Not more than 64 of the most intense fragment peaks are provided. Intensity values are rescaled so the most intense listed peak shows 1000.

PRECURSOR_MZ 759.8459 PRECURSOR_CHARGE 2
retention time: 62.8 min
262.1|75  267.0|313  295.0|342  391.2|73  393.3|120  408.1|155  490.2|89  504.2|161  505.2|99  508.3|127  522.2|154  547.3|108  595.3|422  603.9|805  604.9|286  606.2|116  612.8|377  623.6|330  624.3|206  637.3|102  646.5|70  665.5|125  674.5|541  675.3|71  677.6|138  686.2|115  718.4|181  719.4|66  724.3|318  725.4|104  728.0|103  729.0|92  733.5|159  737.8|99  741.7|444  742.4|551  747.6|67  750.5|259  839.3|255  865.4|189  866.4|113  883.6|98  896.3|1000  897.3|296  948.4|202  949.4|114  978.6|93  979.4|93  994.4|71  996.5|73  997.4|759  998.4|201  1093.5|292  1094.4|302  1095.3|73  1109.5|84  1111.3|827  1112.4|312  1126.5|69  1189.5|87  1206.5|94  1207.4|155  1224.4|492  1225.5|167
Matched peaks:
mz,ion
393.3,y3 +FAR
508.3,y4 +D
637.3,y5 +E
724.3,y6 +S
839.3,y7 +D
896.3,y8 +G
997.4,y9 +T
1111.3,y10 +N
1224.4,y11 +L
612.8,y11^2
686.2,y12^2 +F
295.0,b2 +FF
408.1,b3 +L
522.2,b4 +N
623.6,b5 +T
1126.5,b10
979.4,y9-H2O
1093.5,y10-H2O
1206.5,y11-H2O
1207.4,y11-NH3
391.2,b3-NH3
504.2,b4-H2O
606.2,b5-NH3
865.4,b8-NH3
994.4,b9-NH3
1109.5,b10-NH3
267.0,a2
595.3,a5
490.2,y4-H2O or y9-H2O^2
725.4,y6 iso1
866.4,b8-NH3 iso1
897.3,y8 iso1
998.4,y9 iso1
1112.4,y10 iso1
1225.5,y11 iso1
Possible identities: {"FFLNTGDSEDFAR": 0.99}
PTMs: none
Molecular formula: C68H95N17O23
Mass error: -0.9 ppm
Matched intensity: 61%
Bond coverage: 10 of 12
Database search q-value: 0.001
Protein's organism: Sus scrofa
Order not shown by the fragments: F11-R13

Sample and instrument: The sample was digested using trypsin. Spectra were acquired by CID fragmentation; the instrument was LTQ Orbitrap Velos. The fragment scans are low resolution (about ±0.5 m/z).